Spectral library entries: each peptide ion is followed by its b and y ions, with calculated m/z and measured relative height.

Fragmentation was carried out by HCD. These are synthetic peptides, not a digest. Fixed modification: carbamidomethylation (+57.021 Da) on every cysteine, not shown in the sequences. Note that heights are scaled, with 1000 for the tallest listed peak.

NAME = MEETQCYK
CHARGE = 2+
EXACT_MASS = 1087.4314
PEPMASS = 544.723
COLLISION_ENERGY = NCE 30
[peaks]
147.113|84 y1
261.090|600 b2
299.636|4 y4++
310.176|121 y2
350.160|25 y5++
390.133|118 b3
414.681|4 y6++
470.207|336 y3
479.203|4 y7++
491.181|30 b4
598.265|126 y4
619.239|5 b5
699.313|449 y5
779.270|5 b6
828.356|1000 y6
957.398|621 y7

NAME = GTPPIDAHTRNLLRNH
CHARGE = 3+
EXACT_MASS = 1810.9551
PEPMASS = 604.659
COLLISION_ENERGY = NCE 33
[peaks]
156.077|233 y1
159.076|66 b2
256.129|12 b3
512.294|13 y8++
539.305|13 y4
580.823|27 y9++
616.342|211 y10++
673.855|192 y11++
730.397|160 y12++
778.924|1000 y13++
827.450|393 y14++

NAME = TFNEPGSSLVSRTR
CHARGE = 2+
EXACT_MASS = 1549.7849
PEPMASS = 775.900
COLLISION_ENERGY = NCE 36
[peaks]
175.119|165 y1
249.123|299 b2
276.167|62 y2
363.166|176 b3
409.746|15 y7++
432.268|10 y3
453.262|32 y8++
481.773|11 y9++
492.209|69 b4
519.300|29 y4
530.299|1000 y10++
594.820|80 y11++
618.368|28 y5
651.842|139 y12++
725.376|72 y13++
731.452|17 y6
818.484|18 y7
905.516|33 y8
962.538|52 y9
1059.591|303 y10
1275.633|42 b12
1302.676|41 y12

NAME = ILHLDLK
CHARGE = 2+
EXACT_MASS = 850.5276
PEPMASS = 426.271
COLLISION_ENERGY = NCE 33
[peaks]
147.113|73 y1
227.175|705 b2
313.187|263 y5++
369.729|238 y6++
375.224|15 y3
488.308|15 y4
625.367|1000 y5
738.451|209 y6

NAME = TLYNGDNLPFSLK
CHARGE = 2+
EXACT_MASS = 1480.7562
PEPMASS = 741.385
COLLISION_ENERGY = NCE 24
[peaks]
147.113|136 y1
215.139|935 b2
260.197|91 y2
347.229|155 y3
378.202|236 b3
492.245|95 b4
494.297|59 y4
495.766|5 y9++
549.267|25 b5
552.788|67 y10++
591.350|1000 y5
634.320|990 y11++
664.294|33 b6
690.862|74 y12++
704.434|134 y6
778.337|21 b7
818.477|166 y7
891.421|127 b8
933.504|127 y8
988.473|5 b9
990.525|567 y9
1104.568|661 y10
1135.542|17 b10
1222.574|8 b11
1267.632|674 y11
1335.658|12 b12
1380.716|4 y12

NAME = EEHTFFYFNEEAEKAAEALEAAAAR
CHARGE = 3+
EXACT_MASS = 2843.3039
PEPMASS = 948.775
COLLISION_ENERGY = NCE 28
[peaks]
175.119|167 y1
246.156|72 y2
259.092|53 b2
317.193|123 y3
388.230|142 y4
396.151|669 b3
459.267|358 y5
497.199|400 b4
551.237|14 b8++
586.325|298 y12++
588.310|391 y6
608.259|123 b9++
644.267|229 b5
650.846|71 y13++
672.780|54 b10++
686.365|149 y14++
701.394|375 y7
737.302|45 b11++
750.886|97 y15++
772.431|595 y8
772.820|22 b12++
791.336|245 b6
815.408|55 y16++
837.341|8 b13++
872.429|143 y17++
901.474|562 y9
945.963|277 y18++
954.399|181 b7
972.511|874 y10
1027.495|358 y19++
1036.947|39 b17++
1043.548|1000 y11
1072.466|25 b18++
1101.029|452 y20++
1129.008|12 b19++
1171.643|240 y12
1174.563|407 y21++
1215.510|71 b9
1225.087|355 y22++
1264.566|14 b22++
1293.617|24 y23++
1300.686|127 y13
1344.553|58 b10
1371.723|107 y14
1473.596|50 b11
1500.765|53 y15
1544.633|57 b12
1629.808|21 y16
1673.675|79 b13
1743.851|25 y17
1890.919|10 y18

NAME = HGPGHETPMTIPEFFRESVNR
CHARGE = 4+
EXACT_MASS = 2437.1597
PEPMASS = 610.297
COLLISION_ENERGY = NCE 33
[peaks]
175.119|263 y1
195.088|172 b2
243.614|260 b5++
308.135|391 b6++
349.156|134 b10+++
349.162|134 b4
358.659|378 b7++
407.186|111 b8++
427.551|55 y10+++
486.221|236 b5
523.230|44 b10++
527.775|108 y8++
574.959|131 y14+++
592.296|154 y9++
615.263|123 b6
640.823|1000 y10++
697.365|197 y11++
716.311|219 b7
747.889|777 y12++
813.409|490 y13++
861.935|979 y14++
912.459|104 y15++

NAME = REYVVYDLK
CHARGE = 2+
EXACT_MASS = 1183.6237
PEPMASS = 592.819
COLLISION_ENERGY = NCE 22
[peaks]
147.113|493 y1
260.197|782 y2
375.224|108 y3
463.224|47 b7++
519.766|31 b8++
538.287|125 y4
548.283|169 b4
637.356|27 y5
647.351|254 b5
810.414|135 b6
899.487|32 y7
925.441|1000 b7
1038.526|506 b8

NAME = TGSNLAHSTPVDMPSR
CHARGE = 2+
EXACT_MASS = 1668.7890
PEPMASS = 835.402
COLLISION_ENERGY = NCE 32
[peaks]
159.076|44 b2
175.119|93 y1
246.108|23 b3
359.204|197 y3
360.151|124 b4
473.235|166 b5
490.244|1000 y4
544.273|109 b6
563.769|170 y10++
590.783|81 b12++
599.288|55 y11++
605.271|83 y5
655.830|45 y12++
681.331|273 b7
704.340|39 y6
712.851|50 y13++
756.367|67 y14++
768.363|154 b8
784.878|35 y15++
801.392|521 y7
869.411|142 b9
902.440|314 y8
989.472|714 y9
1065.532|26 b11
1126.531|720 y10
1180.559|301 b12
1197.568|414 y11
1310.652|39 y12
1311.600|74 b13

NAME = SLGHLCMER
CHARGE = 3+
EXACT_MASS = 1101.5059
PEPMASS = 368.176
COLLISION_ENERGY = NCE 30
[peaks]
175.119|283 y1
198.106|4 b4++
201.123|56 b2
258.145|6 b3
304.162|54 y2
395.204|7 b4
423.191|356 y6++
435.202|140 y3
451.702|346 y7++
508.244|54 y8++
595.233|650 y4
708.317|1000 y5
845.376|19 y6
902.397|22 y7

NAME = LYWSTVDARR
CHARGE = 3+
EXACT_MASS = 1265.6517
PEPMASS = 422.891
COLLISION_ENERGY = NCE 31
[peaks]
175.119|169 y1
201.632|211 y3++
259.146|17 y4++
277.155|47 b2
308.680|24 y5++
331.220|8 y2
359.204|82 y6++
402.257|116 y3
402.720|365 y7++
463.234|7 b3
495.759|1000 y8++
517.284|45 y4
577.291|343 y9++
616.353|22 y5
717.400|27 y6
804.432|51 y7
990.512|2 y8